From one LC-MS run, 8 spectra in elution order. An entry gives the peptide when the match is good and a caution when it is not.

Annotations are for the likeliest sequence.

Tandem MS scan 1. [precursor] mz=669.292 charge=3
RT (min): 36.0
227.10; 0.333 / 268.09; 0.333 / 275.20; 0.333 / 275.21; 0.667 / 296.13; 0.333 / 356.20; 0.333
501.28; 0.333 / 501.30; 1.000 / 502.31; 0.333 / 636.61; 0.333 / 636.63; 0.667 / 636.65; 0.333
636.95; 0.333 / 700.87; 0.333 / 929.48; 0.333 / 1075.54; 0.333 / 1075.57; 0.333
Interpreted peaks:
y4 501.30
y9 1075.57
y12^2 700.87
precursor-H3PO4^3 636.63
Top candidate: AAS[+79.9663]ES[+79.9663]PEVSEETKPEKK
How sure: 0.60

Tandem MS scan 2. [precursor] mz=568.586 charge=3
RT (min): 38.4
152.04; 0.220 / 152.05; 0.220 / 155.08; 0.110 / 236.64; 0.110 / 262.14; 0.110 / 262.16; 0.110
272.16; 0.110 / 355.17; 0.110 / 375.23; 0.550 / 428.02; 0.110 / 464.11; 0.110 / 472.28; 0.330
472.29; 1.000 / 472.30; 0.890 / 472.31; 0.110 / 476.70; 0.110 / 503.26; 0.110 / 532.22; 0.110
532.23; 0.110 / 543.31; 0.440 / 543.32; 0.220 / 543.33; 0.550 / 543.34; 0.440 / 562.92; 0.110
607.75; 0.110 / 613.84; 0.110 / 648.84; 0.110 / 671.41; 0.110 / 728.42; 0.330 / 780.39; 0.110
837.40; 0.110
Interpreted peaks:
y2 262.16
y3 375.23
y4 472.29
y4^2 236.64
y5 543.32
y13-H3PO4^2 648.84
b11-H3PO4^2 532.22
Top candidate: AGT[+79.9663]ARNSGT[+79.9663]GQAPLSR
How sure: 0.40
Close rivals: AGTARNS[+79.9663]GT[+79.9663]GQAPLSR (0.25); AGT[+79.9663]ARNS[+79.9663]GTGQAPLSR (0.20)
Taxon: Chlamydomonas reinhardtii

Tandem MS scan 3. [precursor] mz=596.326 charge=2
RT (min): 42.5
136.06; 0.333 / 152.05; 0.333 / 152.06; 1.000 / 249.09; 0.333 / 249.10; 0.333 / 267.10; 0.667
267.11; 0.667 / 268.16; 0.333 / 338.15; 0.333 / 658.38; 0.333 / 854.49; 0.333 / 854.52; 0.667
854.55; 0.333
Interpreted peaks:
y8 658.38
y10 854.52
b2 267.11
b3 338.15
b2-H2O 249.10
Top candidate: EHAPVALGAAGAK
How sure: 0.90
Modifications: none

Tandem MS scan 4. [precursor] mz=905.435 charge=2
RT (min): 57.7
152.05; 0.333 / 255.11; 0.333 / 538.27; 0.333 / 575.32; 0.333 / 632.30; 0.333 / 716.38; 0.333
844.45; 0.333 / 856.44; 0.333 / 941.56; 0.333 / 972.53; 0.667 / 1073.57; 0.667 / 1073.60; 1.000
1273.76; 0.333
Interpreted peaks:
y10 844.45
y12 972.53
y13 1073.57
precursor-H3PO4^2 856.44
Top candidate: S[+79.9663]PSNASLTGAGAAAGGLATR
How sure: 0.45
Close rivals: SPSNAS[+79.9663]LTGAGAAAGGLATR (0.10); SPS[+79.9663]NASLTGAGAAAGGLATR (0.05)

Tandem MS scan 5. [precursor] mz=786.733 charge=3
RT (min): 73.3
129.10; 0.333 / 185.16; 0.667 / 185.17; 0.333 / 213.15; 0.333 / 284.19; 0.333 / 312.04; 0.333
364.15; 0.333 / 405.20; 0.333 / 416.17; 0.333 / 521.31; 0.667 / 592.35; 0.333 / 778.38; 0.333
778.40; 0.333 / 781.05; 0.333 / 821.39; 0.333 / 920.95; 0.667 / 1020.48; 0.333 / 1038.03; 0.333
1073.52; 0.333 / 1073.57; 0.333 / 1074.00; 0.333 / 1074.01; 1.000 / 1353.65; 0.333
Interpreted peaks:
y5 521.31
y6 592.35
y8 778.40
y17^2 920.95
y20^2 1073.52
b3 284.19
y1-H2O 129.10
a2 185.17
precursor-NH3^3 781.05
internal-SFE 364.15
Top candidate: VIASFEDDKGLYNQADAGGFIK
How sure: 0.90
Modifications: none
Taxon: Chlamydomonas reinhardtii

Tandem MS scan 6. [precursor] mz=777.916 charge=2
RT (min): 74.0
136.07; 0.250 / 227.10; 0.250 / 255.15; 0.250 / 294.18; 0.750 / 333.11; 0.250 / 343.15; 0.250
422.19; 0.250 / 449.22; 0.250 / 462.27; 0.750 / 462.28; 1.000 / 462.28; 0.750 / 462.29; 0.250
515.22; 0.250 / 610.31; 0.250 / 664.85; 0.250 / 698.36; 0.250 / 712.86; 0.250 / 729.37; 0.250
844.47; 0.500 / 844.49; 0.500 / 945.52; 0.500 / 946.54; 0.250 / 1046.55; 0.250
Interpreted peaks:
y2 294.18
y4 462.27
y8 844.47
y9 945.52
y10 1046.55
y13^2 664.85
y14-NH3^2 712.86
Top candidate: [+42.0106]-ALPGQTTPEGVPAFK
How sure: 0.90
Modifications: acetylation on the N-terminus
Taxon: Chlamydomonas reinhardtii

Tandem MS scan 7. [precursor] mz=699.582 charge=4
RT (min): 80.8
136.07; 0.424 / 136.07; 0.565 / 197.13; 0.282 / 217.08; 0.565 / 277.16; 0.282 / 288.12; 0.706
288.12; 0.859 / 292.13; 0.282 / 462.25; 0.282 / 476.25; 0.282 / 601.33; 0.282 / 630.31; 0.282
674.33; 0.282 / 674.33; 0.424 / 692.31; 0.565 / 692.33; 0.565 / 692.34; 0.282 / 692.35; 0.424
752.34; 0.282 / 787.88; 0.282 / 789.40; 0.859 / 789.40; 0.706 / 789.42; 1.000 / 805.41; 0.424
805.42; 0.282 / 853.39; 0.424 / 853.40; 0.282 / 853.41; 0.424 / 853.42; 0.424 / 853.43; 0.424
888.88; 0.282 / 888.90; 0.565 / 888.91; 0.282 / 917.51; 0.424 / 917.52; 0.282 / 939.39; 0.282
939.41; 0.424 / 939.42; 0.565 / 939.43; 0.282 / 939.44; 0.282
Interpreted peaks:
y7 853.39
y12^2 752.34
y15^2 888.88
y16^2 939.39
b2 217.08
b3 288.12
b7 692.33
b8 805.41
y6-CH4SO 692.34
y7-CH4SO 789.40
b7-H2O 674.33
internal-GAY 292.13
Top candidate: TDALGAYLLTSDADEYDKPFM[+15.9949]TGER
How sure: 0.90
Modifications: oxidation on M21

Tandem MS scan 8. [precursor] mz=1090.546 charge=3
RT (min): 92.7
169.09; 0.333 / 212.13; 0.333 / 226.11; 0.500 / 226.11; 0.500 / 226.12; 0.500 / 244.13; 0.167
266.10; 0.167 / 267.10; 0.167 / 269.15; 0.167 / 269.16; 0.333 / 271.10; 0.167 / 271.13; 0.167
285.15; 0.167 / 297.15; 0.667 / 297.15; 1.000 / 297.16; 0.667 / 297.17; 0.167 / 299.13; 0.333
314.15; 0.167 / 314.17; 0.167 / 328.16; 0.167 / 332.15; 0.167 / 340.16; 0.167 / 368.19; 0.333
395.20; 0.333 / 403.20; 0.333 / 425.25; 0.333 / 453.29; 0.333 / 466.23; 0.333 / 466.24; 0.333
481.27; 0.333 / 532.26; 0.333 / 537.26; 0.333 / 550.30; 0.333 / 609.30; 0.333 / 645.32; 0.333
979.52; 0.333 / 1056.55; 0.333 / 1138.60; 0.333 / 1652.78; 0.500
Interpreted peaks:
y3 395.20
y4 466.23
y5 537.26
b6 645.32
b11-H2O 1056.55
Top candidate: LPSFAELAGTSPSGSGLPAGAALSAAT[+79.9663]QAAAATM[+15.9949]K
How sure: 0.40
Close rivals: LPSFAELAGTSPSGSGLPAGAALS[+79.9663]AATQAAAATM[+15.9949]K (0.15)

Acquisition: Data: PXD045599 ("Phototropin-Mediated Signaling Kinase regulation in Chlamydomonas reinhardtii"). The sample was obtained from Chlamydomonas reinhardtii. Protease: trypsin. Acquisition was done on TripleTOF 5600.